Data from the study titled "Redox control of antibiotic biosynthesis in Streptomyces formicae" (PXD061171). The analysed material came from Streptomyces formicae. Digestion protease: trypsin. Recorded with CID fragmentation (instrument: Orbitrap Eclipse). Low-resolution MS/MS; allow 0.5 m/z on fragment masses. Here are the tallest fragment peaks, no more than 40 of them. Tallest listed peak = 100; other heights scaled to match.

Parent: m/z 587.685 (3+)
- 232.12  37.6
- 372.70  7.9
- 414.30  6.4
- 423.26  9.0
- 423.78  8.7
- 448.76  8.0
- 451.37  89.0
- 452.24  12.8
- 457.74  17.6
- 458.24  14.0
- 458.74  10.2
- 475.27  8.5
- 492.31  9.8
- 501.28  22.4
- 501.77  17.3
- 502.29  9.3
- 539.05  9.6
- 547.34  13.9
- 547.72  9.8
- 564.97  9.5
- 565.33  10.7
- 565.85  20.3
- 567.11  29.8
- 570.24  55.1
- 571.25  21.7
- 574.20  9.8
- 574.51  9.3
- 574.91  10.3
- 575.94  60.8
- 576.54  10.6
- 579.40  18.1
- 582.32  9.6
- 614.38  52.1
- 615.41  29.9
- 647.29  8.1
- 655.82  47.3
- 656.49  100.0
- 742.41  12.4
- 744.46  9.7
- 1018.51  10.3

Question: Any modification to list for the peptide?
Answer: Yes, the peptide bears a TMTpro tag on the N-terminus and a TMTpro tag on K11.

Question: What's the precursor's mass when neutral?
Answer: Taking the proton mass 1.00728 off the m/z and then multiplying by 3 gives 1760.033 Da.

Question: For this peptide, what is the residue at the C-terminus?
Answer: Residue: lysine (K).

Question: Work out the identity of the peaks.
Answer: 451.37 [y1 +K[+304.2071]]; 614.38 [y2 +Y]; 742.41 [y3 +Q]; 744.46 [b5]; 372.70 [b5++]; 423.26 [b6++ +T]; 574.20 [b9++ +SSQ]; 655.82 [b10++ +Y]; 414.30 [b6-H2O++]; 457.74 [b7-H2O++]; 565.33 [b9-H2O++]; 452.24 [y1 M+1]

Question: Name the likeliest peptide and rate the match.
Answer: [+304.2071]-AALLATSSQYK[+304.2071] (confident)

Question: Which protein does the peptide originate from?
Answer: Circadian input-output histidine kinase CikA (KY5_2675, A0A291Q895), residues 965 to 975.

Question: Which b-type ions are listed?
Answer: b5, b6, b9 and b10.

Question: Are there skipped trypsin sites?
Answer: The peptide contains none.

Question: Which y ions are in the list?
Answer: y1, y2 and y3.